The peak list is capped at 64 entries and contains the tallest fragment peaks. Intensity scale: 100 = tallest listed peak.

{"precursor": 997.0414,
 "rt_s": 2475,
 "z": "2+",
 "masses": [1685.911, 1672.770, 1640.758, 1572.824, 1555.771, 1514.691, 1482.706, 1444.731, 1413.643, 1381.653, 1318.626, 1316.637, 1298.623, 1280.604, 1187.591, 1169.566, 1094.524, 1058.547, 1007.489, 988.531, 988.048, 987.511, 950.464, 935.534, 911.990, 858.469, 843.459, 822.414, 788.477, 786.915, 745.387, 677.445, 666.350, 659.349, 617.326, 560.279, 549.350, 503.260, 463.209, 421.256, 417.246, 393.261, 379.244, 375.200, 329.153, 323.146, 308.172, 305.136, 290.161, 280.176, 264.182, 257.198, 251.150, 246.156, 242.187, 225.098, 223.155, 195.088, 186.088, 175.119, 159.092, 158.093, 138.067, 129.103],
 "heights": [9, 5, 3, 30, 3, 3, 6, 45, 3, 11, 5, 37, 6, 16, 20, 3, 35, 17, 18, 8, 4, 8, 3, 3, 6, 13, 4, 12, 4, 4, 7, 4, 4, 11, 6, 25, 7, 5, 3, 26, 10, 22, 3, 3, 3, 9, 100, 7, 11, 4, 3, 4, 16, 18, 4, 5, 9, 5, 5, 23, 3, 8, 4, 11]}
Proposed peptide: LGHLKKEEAEIQAELER 99%
Chemical formula: C86H145N25O29 | Mass error: +2.1 ppm | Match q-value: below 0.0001 | Measured neutral mass: 1992.068 Da | Order not shown by the fragments: L1-G2, A13-E14, L15-E16
Fragment annotation:
- b3, 308.17
- y12, 1444.73
- y11, 1316.64
- y13, 1572.82
- b4, 421.26
- y1, 175.12
- a4, 393.26
- y10, 1187.59
- y9, 1058.55
- internal HL, 251.15
- y7, 858.47
- b3-H2O, 290.16
- y3, 417.25
- y14, 1685.91
- internal HL-CO, 223.16
- y8, 987.51
- precursor-NH3++, 988.53
- y1-NH3, 158.09
- b5, 549.35
- y6, 745.39
- y15++, 911.99
- y5, 617.33
- y11-H2O, 1298.62
- internal GH, 195.09
- b6, 677.45
- b7-H2O, 788.48
- y14++, 843.46
- y13++, 786.92
- internal KK, 257.20
- internal LK, 242.19
- a3, 280.18
- b8, 935.53
- internal HLK, 379.24

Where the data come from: The sample under study is from Homo sapiens. The sample: strain: HEK293T; material: cells; genotype: overexpression of SFB-tagged ASF1A; treatment: bait: SFB-ASF1A; extract: tandem affinity purification. Proteins were cut into peptides with trypsin. Mass spectrometer Q Exactive HF, fragmentation HCD.